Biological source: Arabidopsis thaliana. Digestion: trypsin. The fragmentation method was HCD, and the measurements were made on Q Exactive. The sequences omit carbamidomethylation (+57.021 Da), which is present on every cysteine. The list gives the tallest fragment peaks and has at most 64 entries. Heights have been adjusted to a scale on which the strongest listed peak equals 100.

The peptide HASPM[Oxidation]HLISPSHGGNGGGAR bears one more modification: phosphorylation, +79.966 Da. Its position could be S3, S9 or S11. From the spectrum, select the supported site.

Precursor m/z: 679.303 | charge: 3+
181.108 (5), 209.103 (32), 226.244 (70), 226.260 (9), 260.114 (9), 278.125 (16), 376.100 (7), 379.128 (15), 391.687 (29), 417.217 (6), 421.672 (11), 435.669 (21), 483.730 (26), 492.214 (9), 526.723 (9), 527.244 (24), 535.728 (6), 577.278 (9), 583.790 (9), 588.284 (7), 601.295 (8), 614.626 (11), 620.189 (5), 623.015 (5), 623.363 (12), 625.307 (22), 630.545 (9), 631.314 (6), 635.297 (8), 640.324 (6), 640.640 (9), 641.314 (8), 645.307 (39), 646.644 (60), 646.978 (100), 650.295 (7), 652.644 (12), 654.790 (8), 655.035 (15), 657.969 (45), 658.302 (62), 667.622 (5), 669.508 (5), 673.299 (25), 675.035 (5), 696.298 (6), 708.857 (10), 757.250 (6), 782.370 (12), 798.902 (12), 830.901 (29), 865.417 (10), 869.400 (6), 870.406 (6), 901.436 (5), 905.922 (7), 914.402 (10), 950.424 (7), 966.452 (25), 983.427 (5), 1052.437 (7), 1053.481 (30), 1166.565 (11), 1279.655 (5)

Checked against y12++ at 527.244, y17++ at 830.901 and y12 at 1053.481: S3 fits, no fit for S9. Supporting ion data: y11++ at 483.730, y17++ at 830.901 and y12 at 1053.481. Fit: S3, not S11. Result: site S3, HAS[Phospho]PM[Oxidation]HLISPSHGGNGGGAR.

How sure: 99%
Annotated peaks: 181.108 = a2 | 209.103 = b2 | 278.125 = b3-H3PO4 | 376.100 = b3 | 379.128 = b6++ | 391.687 = y9++ | 417.217 = y5 | 435.669 = b7++ | 483.730 = y11++ | 492.214 = b8++ | 526.723 = b9-H2O++ | 527.244 = y12++ | 535.728 = b9++ | 583.790 = y13++ | 588.284 = y7 | 620.189 = b5 | 631.314 = y14-H2O++ | 640.324 = y14++ | 645.307 = y8 | 646.644 = precursor-H3PO4+++ | 646.978 = precursor-H3PO4+++ iso1 | 657.969 = precursor-CH4SO+++ | 658.302 = precursor-CH4SO+++ iso1 | 673.299 = precursor-H2O+++ | 696.298 = b12++ | 708.857 = y15++ | 757.250 = b6 | 782.370 = y9 | 798.902 = y17-CH4SO++ | 830.901 = y17++ | 865.417 = y18-H3PO4++ | 869.400 = y10 | 870.406 = y10 iso1 | 914.402 = y18++ | 966.452 = y11 | 983.427 = b8 | 1052.437 = b9-H2O | 1053.481 = y12 | 1166.565 = y13 | 1279.655 = y14